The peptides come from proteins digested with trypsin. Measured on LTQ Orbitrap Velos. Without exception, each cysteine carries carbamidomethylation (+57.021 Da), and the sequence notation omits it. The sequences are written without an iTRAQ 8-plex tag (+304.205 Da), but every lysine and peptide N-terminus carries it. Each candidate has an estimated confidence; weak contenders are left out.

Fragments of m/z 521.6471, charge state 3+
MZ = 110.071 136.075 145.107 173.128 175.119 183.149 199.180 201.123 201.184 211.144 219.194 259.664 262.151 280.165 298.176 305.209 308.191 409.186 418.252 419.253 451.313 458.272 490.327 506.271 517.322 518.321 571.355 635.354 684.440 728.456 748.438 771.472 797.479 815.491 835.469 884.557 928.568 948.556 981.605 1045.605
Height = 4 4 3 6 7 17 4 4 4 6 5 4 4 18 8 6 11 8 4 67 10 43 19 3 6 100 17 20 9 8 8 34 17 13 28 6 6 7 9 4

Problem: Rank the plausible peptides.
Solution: NVPISLLIM(+15.99)SR
Posterior probability: 0.99
Alternatives: none in contention

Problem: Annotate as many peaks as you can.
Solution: 518.321 -> b2+, 419.253 -> b1+, 458.272 -> y4-CH4SO+, 771.472 -> y7-CH4SO+, 835.469 -> y7+, 635.354 -> y5+, 490.327 -> a2+, 280.165 -> int. PIS-H2O, 571.355 -> y5-CH4SO+, 797.479 -> b5-H2O+, 183.149 -> int. PI-CO, 815.491 -> b5+, 981.605 -> y9-CH4SO+, 684.440 -> y6-CH4SO+, 748.438 -> y6+, 298.176 -> int. PIS, 409.186 -> y3+, 728.456 -> b4+, 175.119 -> y1+, 948.556 -> y8+, 884.557 -> y8-CH4SO+, 211.144 -> int. PI, 173.128 -> int. IS-CO, 928.568 -> b6+, 1045.605 -> y9+, 262.151 -> y2+, 201.123 -> int. IS

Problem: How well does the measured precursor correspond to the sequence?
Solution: The m/z should be 521.6462 in theory, so the error is +1.7 ppm.

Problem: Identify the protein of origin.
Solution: Letm1 RBD domain-containing protein (PHATRDRAFT_3241, B7FNY0), residues 246 to 256.